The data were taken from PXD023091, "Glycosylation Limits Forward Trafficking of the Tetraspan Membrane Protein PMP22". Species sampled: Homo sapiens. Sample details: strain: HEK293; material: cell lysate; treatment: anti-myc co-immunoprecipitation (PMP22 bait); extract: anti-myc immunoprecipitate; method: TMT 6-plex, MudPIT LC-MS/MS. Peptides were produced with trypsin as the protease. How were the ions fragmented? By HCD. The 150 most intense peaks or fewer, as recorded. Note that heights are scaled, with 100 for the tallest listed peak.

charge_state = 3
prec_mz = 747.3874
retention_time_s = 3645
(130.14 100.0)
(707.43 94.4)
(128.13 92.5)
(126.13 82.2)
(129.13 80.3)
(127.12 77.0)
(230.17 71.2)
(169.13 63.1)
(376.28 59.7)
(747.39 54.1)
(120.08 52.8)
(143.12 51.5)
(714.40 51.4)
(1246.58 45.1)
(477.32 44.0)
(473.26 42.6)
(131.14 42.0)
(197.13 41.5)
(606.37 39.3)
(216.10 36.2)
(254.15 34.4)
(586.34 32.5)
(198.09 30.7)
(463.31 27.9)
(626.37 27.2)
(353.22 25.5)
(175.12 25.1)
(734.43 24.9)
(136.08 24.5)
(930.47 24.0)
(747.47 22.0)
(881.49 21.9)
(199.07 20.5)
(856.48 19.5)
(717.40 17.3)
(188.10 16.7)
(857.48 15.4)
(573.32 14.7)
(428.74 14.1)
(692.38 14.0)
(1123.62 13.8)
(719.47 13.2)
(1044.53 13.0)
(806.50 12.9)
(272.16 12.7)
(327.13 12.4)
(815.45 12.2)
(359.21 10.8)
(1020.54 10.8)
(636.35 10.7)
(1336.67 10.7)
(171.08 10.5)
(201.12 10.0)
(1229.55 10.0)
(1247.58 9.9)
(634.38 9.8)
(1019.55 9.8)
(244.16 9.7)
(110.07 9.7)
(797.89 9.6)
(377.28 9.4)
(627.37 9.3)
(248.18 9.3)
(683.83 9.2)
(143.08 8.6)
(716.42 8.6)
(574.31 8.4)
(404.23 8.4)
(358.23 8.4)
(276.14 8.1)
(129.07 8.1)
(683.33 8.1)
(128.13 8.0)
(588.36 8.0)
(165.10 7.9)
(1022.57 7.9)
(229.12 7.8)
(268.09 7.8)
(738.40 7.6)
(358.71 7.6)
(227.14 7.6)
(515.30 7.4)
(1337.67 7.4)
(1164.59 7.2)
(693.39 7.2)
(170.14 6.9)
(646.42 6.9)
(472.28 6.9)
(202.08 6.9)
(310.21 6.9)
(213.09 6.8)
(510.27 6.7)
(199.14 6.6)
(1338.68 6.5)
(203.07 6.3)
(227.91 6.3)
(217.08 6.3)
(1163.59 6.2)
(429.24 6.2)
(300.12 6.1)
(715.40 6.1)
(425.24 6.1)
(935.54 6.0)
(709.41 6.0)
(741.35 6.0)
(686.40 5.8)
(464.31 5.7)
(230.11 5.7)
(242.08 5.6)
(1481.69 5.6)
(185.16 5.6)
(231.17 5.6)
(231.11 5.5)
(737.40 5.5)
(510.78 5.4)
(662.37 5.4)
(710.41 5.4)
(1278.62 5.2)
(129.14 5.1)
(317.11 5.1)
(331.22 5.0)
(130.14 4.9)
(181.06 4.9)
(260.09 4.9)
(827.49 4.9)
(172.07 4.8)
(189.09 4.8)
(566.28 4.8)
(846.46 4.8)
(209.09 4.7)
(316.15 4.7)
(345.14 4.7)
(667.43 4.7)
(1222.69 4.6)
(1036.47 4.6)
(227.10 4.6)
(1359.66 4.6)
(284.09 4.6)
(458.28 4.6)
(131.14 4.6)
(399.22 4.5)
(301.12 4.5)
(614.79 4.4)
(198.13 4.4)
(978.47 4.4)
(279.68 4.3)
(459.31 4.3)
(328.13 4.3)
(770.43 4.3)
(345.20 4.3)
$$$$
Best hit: [TMT6plex]-QDIQTDNSDIFQETK[TMT6plex] [0.99]
Cleavages seen: 13 of 14
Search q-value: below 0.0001
From protein: Thyroid receptor-interacting protein 11 (TRIP11, Q15643)
Residues: 984-998
Residues whose order the peaks leave open: S8-D9
Assignments: 120.08: F immonium | 126.13: reporter ion | 127.12: reporter ion | 128.13: reporter ion | 128.13: reporter ion | 129.13: reporter ion | 129.14: reporter ion | 130.14: reporter ion | 130.14: reporter ion | 131.14: reporter ion | 131.14: reporter ion | 230.17: intact tag | 231.17: intact tag isotope | 316.15: internal SDI | 317.11: internal DNS | 327.13: internal QTD-H2O | 328.13: internal QTD-H2O isotope | 345.14: internal QTD | 358.23: b1 | 358.71: y4-H2O++ | 376.28: y1 | 377.28: y1 isotope | 459.31: y2-H2O | 473.26: b2 | 477.32: y2 | 586.34: b3 | 588.36: y3-H2O | 606.37: y3 | 686.40: a4 | 714.40: b4 | 715.40: b4 isotope | 716.42: y4-H2O | 717.40: y4-NH3 | 734.43: y4 | 747.39: precursor+++ | 815.45: b5 | 881.49: y5 | 930.47: b6 | 1044.53: b7 | 1229.55: b9-NH3 | 1246.58: b9 | 1247.58: b9 isotope | 1359.66: b10